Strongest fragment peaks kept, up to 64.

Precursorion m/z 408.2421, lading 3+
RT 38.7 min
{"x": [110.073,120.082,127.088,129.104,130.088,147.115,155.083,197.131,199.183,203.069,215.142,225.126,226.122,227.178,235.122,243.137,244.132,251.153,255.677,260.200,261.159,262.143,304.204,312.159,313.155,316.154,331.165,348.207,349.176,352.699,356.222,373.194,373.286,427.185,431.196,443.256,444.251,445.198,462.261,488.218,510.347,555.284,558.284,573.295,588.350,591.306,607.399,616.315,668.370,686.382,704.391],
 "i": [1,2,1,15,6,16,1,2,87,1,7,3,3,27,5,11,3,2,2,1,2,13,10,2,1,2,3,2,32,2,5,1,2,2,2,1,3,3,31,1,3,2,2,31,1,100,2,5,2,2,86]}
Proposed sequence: KGPFADPHLLK - 90%
Formula: C58H91N15O14
Bond coverage: 5 of 10
Protein match: Small ribosomal subunit protein uS19 (rpsS, A0AB35FZX3)
Taxon: Leuconostoc gelidum
Neutral mass: 1221.704 Da
Order not shown by the fragments: K1-D6
Peaks accounted for: 462.261: y8-NH3 2+, 147.115: y1, 129.104: y1-H2O, 304.204: y5 2+, 130.088: y1-NH3, 616.315: b6, 510.347: y4, 120.082: F immonium, 607.399: y5, 255.677: y4 2+, 373.286: y3, 110.073: H immonium, 260.200: y2

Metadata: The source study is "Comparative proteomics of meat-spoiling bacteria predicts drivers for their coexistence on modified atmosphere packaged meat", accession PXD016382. Recorded for this sample: material: bacterial cells; medium: meat simulation medium; time: exponential growth phase. Protease: trypsin. The spectra come from Q Exactive HF-X, and fragmentation was by HCD.